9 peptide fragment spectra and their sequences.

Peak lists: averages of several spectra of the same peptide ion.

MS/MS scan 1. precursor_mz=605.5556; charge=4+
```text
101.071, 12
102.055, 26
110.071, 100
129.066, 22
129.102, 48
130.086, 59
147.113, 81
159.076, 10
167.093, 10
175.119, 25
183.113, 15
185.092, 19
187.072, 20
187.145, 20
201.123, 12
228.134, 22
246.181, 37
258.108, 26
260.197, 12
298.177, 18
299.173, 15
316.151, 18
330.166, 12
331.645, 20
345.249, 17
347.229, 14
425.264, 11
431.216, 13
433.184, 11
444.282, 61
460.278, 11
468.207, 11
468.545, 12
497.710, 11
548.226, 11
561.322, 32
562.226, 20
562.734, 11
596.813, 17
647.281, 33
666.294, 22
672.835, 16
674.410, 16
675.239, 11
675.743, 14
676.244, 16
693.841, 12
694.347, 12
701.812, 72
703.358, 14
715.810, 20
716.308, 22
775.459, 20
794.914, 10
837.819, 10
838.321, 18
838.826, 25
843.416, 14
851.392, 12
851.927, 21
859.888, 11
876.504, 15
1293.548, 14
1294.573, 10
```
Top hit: AGEVDLLEEELGHLTTLTDVVK + a potassium ion in place of a proton (+37.956 Da) (site open)
Assignment confidence: 99%
Species: Escherichia coli
Marked peaks:
147.113 → y1
246.181 → y2
345.249 → y3
460.278 → y4
561.322 → y5
674.410 → y6
775.459 → y7
876.504 → y8
129.066 → b2
258.108 → b3
715.810 → b13++
129.102 → y1-H2O
130.086 → y1-NH3
101.071 → a2
316.151 → internal TDV
330.166 → internal LTD
431.216 → internal TLTD
102.055 → imm. E
110.071 → imm. H
716.308 → b13++ iso1

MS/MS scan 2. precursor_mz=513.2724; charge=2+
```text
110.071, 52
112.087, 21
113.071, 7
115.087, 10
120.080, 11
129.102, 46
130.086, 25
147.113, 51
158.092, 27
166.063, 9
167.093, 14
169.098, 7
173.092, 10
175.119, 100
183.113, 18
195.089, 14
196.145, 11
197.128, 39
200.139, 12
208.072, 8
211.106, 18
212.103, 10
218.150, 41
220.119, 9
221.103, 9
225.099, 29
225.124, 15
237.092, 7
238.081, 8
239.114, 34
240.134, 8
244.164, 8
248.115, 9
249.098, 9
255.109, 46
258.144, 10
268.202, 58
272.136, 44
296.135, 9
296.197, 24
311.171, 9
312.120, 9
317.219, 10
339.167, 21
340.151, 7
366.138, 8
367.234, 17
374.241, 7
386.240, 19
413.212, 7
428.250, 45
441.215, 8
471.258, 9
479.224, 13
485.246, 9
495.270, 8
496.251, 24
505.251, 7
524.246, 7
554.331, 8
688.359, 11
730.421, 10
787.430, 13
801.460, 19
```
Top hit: THVENAGGLK
Assignment confidence: 99%
Backbone bonds with an ion: 5 of 9
Species: Escherichia coli
Marked peaks:
147.113 → y1
317.219 → y3
374.241 → y4
688.359 → y7
787.430 → y8
239.114 → b2
129.102 → y1-H2O
130.086 → y1-NH3
428.250 → y5-NH3
221.103 → b2-H2O
110.071 → imm. H

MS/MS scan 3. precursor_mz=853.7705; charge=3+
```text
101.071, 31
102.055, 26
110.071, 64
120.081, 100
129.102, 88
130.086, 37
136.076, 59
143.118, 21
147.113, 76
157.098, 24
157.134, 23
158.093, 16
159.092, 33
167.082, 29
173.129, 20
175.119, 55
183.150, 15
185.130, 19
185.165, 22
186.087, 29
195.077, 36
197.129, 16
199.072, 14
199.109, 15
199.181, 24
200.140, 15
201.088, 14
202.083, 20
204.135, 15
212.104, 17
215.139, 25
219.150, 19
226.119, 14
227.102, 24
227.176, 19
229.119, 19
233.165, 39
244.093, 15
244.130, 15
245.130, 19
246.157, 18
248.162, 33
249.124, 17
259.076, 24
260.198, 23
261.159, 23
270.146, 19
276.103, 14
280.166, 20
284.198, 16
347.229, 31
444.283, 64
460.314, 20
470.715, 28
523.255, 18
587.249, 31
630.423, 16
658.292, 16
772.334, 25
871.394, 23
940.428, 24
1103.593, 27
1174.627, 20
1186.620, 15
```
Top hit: M[Oxidation]GPEGVANVSLSNIAGESAEGLLVTK
Assignment confidence: 85%
Lower-ranked matches: MGP[Oxidation]EGVANVSLSNIAGESAEGLLVTK, probability 5%
Backbone bonds with an ion: 11 of 25
Species: Escherichia coli
Marked peaks (first sequence):
147.113 → y1
248.162 → y2
347.229 → y3
460.314 → y4
630.423 → y6
1103.593 → y11
1174.627 → y12
587.249 → b6
658.292 → b7
772.334 → b8
871.394 → b9
129.102 → y1-H2O
130.086 → y1-NH3
523.255 → b6-CH4SO
940.428 → b10-H2O
284.198 → internal GLL
102.055 → imm. E

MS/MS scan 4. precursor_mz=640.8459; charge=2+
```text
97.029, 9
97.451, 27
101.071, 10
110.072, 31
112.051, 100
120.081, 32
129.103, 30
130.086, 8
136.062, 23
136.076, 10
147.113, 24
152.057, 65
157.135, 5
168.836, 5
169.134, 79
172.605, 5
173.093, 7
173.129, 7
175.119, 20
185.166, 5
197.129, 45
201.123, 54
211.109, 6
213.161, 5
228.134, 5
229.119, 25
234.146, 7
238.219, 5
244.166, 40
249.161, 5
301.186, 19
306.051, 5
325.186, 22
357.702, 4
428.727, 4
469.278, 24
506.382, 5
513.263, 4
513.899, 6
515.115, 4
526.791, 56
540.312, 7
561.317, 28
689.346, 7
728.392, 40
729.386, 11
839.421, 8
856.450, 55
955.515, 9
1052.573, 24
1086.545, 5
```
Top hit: VEPVQSTAPQPK
Assignment confidence: 99%
Backbone bonds with an ion: 8 of 11
Species: Escherichia coli
Marked peaks:
147.113 → y1
244.166 → y2
469.278 → y4
540.312 → y5
728.392 → y7
856.450 → y8
428.727 → y8++
955.515 → y9
1052.573 → y10
526.791 → y10++
229.119 → b2
129.103 → y1-H2O
130.086 → y1-NH3
839.421 → y8-NH3
211.109 → b2-H2O
201.123 → a2
325.186 → internal PVQ
513.263 → internal PVQST
101.071 → imm. Q
729.386 → y7 iso1

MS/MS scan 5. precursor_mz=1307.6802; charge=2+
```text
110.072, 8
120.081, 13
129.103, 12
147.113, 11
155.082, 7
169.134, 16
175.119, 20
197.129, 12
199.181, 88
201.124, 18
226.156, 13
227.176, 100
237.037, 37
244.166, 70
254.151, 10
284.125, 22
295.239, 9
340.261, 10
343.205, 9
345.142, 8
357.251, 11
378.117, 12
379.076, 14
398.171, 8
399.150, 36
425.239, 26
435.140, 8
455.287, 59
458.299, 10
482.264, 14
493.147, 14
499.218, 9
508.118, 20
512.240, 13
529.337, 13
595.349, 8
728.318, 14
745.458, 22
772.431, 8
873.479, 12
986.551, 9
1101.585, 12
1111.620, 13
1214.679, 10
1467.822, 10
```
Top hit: LLIDIC[Hex]GGEAGPVIDITNEATLPK
Assignment confidence: 99%
Backbone bonds with an ion: 14 of 23
Species: Escherichia coli
Marked peaks:
147.113 → y1
244.166 → y2
357.251 → y3
458.299 → y4
529.337 → y5
772.431 → y7
873.479 → y8
986.551 → y9
1101.585 → y10
1214.679 → y11
1467.822 → y14
227.176 → b2
340.261 → b3
455.287 → b4
129.103 → y1-H2O
226.156 → y2-H2O
199.181 → a2
155.082 → internal GP
169.134 → internal PV-CO
197.129 → internal PV
254.151 → internal GPV
345.142 → internal TNE
425.239 → internal PVID

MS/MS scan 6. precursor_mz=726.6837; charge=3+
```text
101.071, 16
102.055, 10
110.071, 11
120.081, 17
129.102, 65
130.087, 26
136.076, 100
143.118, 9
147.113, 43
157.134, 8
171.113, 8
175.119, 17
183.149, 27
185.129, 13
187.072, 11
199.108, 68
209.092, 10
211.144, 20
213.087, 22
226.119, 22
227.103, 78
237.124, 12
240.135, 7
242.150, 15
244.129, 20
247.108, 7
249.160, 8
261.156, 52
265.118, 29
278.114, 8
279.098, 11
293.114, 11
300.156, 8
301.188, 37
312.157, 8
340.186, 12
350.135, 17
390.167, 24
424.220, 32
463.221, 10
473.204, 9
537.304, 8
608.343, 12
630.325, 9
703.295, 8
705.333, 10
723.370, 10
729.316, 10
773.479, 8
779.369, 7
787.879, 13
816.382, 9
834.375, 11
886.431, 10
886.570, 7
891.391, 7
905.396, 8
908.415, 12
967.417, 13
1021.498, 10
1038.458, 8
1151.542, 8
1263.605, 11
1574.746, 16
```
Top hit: LPEYTPDVNQLYDALYNK and a sodium ion in place of a proton (+21.982 Da), position not fixed by the fragments
Assignment confidence: 99%
Species: Escherichia coli
Marked peaks:
147.113 → y1
261.156 → y2
424.220 → y3
537.304 → y4
608.343 → y5
908.415 → y7
1021.498 → y8
1263.605 → y10
1574.746 → y13
787.879 → y13++
211.144 → b2
340.186 → b3
816.382 → b7
129.102 → y1-H2O
130.087 → y1-NH3
244.129 → y2-NH3
891.391 → y7-NH3
779.369 → y13-NH3++
183.149 → a2
312.157 → internal PDV
390.167 → internal PEY
703.295 → internal PEYTPD
101.071 → imm. Q
102.055 → imm. E
136.076 → imm. Y

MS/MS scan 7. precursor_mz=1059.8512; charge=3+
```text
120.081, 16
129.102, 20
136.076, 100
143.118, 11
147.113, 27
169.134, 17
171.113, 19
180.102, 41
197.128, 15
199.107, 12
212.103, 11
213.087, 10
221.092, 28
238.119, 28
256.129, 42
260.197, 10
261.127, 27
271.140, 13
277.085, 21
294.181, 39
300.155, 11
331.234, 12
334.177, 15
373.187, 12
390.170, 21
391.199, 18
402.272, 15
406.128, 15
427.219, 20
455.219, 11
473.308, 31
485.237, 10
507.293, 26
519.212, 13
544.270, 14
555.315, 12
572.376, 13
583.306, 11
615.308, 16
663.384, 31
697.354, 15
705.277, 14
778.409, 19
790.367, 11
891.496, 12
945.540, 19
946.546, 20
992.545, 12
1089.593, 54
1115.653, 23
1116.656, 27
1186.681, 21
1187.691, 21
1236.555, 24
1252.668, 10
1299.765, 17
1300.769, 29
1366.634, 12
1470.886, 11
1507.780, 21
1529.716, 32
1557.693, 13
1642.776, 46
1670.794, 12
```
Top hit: YGLETANPVGPDGTYLPGTYPTLDGVNVFK, carrying a sodium ion in place of a proton (+21.982 Da) at an undetermined site
Assignment confidence: 99%
Species: Escherichia coli
Marked peaks:
147.113 → y1
294.181 → y2
197.128 → y3++
507.293 → y4
663.384 → y6
778.409 → y7
891.496 → y8
992.545 → y9
1089.593 → y10
1252.668 → y11
1507.780 → y14
221.092 → b2
334.177 → b3
1236.555 → b12
1557.693 → b15
129.102 → y1-H2O
697.354 → y13-NH3++
238.119 → internal PGT-H2O
256.129 → internal PGT
271.140 → internal GVN
427.219 → internal PTLD
583.306 → internal PTLDGV
120.081 → imm. F
136.076 → imm. Y

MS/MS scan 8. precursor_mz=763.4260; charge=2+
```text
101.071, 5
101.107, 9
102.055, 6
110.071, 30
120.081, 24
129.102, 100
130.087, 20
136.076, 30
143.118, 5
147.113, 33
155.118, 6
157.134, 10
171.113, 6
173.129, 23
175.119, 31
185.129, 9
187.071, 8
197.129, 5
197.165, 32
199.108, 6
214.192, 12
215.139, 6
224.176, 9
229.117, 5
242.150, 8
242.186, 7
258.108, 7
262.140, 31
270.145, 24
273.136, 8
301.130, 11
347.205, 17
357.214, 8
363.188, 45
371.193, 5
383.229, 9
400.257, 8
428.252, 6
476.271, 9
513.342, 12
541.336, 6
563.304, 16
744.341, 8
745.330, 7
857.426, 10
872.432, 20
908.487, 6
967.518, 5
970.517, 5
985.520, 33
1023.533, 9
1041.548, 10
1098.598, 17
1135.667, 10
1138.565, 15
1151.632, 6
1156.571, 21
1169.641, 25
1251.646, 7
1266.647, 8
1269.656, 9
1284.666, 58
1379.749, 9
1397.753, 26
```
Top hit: KIDAIISSLSITDK with a sodium ion in place of a proton (+21.982 Da); the site is not settled
Assignment confidence: 99%
Species: Escherichia coli
Marked peaks:
147.113 → y1
872.432 → y8
985.520 → y9
1098.598 → y10
1169.641 → y11
1284.666 → y12
1397.753 → y13
242.186 → b2
357.214 → b3
428.252 → b4
541.336 → b5
1379.749 → b13
129.102 → y1-H2O
130.087 → y1-NH3
1151.632 → y11-H2O
1266.647 → y12-H2O
224.176 → b2-H2O
101.107 → a1
214.192 → a2
400.257 → a4
513.342 → a5

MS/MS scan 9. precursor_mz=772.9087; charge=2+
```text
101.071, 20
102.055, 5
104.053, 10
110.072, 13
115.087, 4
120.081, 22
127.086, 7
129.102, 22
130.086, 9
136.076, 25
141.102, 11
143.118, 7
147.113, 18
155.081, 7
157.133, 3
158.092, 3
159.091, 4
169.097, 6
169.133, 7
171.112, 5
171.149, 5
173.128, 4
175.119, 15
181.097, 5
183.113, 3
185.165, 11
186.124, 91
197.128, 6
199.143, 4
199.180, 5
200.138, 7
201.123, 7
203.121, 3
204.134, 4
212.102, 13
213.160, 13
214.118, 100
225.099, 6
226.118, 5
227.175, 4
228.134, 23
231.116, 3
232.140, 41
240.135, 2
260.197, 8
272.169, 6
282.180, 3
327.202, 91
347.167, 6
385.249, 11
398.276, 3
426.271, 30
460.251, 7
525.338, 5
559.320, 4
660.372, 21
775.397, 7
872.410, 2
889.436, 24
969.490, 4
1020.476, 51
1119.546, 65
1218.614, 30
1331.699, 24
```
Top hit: [Carbamidomethyl]-GVLVVMNDTVLDGR
Assignment confidence: 99%
Backbone bonds with an ion: 12 of 13
Species: Escherichia coli
Marked peaks:
175.119 → y1
232.140 → y2
347.167 → y3
460.251 → y4
559.320 → y5
660.372 → y6
775.397 → y7
889.436 → y8
1020.476 → y9
1119.546 → y10
1218.614 → y11
1331.699 → y12
214.118 → b2
327.202 → b3
426.271 → b4
525.338 → b5
158.092 → y1-NH3
872.410 → y8-NH3
186.124 → a2
398.276 → a4
171.149 → internal VV-CO
173.128 → internal TV-CO
183.113 → internal TV-H2O
185.165 → internal VL-CO
199.143 → internal VV
201.123 → internal TV
203.121 → internal VM-CO
213.160 → internal VL
231.116 → internal VM
104.053 → imm. M

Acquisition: The origin of the sample is Escherichia coli. Ion dissociation was performed by HCD.